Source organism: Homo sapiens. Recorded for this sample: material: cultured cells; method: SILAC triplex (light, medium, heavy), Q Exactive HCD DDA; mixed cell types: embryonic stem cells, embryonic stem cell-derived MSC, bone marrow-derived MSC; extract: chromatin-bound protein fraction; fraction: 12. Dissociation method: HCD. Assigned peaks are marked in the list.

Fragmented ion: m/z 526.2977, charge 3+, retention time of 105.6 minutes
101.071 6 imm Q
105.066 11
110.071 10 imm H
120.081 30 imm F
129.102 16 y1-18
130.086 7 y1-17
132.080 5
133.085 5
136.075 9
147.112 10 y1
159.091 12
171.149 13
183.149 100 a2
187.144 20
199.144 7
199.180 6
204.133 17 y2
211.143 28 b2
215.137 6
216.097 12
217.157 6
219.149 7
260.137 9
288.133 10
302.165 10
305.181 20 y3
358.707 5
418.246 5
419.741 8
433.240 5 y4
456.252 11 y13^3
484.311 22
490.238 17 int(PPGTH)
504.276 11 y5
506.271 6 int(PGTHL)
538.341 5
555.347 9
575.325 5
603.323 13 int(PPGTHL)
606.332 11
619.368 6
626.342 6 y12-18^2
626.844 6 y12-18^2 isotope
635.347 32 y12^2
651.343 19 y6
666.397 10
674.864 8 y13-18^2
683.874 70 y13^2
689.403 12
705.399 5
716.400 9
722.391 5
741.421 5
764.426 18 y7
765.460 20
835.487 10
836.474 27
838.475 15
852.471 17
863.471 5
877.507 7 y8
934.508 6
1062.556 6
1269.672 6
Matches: {"PLPPGTHLLFAQTGK": "secure"}
Modifications: none | Elemental formula: C74H117N19O19 | Theoretical neutral mass: 1575.8773 Da | Precursor error: -3.8 ppm | Organism: Homo sapiens | Observed mass: 1575.871 Da